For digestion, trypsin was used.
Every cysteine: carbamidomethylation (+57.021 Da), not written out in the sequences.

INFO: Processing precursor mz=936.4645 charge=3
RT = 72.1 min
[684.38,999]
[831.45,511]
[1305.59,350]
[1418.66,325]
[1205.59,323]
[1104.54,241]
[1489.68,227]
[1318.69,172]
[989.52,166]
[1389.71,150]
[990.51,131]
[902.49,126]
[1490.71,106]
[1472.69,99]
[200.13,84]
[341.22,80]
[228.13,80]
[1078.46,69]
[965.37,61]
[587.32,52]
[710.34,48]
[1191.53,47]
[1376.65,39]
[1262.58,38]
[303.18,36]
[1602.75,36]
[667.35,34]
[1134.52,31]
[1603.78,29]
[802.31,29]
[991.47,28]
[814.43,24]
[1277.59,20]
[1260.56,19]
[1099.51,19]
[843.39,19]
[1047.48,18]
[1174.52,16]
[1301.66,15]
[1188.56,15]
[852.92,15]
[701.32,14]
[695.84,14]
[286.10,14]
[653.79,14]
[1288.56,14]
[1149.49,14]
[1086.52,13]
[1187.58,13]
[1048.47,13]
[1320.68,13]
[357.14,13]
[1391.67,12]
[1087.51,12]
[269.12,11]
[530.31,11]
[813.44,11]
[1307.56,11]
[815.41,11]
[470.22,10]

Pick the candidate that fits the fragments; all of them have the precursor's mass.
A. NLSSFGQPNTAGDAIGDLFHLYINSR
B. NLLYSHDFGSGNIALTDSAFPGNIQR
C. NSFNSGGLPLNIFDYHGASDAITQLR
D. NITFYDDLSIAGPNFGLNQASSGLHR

It's B: NLLYSHDFGSGNIALTDSAFPGNIQR. In terms of matched b and y ions, the counts are 2 for A, 20 for B, 0 for C and 1 for D.

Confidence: 99%
Peak annotations:
228.13	b2
269.12	internal PGN
303.18	y2
341.22	b3
530.31	y4
587.32	y5
667.35	y6-17
684.38	y6
701.32	b13-17(2+)
814.43	y7-17
831.45	y7
843.39	b7
902.49	y8
989.52	y9
1047.48	b9
1086.52	y10-18
1087.51	y10-17
1104.54	y10
1134.52	b10
1174.52	b11-17
1187.58	y11-18
1188.56	y11-17
1191.53	b11
1205.59	y11
1277.59	a12
1288.56	b12-17
1301.66	y12-17
1305.59	b12
1318.69	y12
1389.71	y13
1418.66	b13
1472.69	b14-17
1489.68	b14